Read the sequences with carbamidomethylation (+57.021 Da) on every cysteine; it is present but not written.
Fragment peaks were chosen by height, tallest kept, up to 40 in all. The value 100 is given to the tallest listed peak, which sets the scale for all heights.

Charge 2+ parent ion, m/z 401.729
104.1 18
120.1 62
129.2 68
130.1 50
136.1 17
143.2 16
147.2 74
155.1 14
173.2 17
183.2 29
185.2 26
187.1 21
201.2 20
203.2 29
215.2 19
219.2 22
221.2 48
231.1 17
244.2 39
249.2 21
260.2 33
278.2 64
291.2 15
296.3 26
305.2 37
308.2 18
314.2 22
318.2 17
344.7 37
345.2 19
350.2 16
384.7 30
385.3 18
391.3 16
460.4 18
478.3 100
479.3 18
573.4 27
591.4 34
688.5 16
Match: NPLSIMK
P(correct): 99%
Modifications: none | Elemental formula: C35H63N9O10S | Calculated mass: 801.4419 Da | Matched intensity: 47% | Source protein: Histidine kinase (Nmar_0189, A9A1W4) | Protein's organism: Nitrosopumilus maritimus | Measured neutral mass: 801.443 Da | Residues whose order the peaks leave open: none
Peak annotations:
147.2,y1
278.2,y2
391.3,y3
478.3,y4
591.4,y5
296.3,y5^2
688.5,y6
344.7,y6^2
129.2,y1-H2O
260.2,y2-H2O
460.4,y4-H2O
573.4,y5-H2O
308.2,b3-NH3
104.1,imm. M
479.3,y4 M+1

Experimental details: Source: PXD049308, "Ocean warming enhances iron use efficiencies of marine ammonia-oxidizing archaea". In terms of species, the sample is from Nitrosopumilus maritimus SCM1. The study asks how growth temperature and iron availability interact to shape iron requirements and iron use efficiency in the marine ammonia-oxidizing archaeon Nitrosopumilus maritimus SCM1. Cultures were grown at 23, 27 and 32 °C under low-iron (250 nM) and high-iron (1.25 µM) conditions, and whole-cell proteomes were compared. Experimental condition: strain: SCM1; material: whole cells; medium: trace metal clean medium with 1 mM ammonia. Protein cleavage by trypsin. The peptides were measured on Orbitrap Fusion. MS2 resolution: low (0.5 m/z tolerance).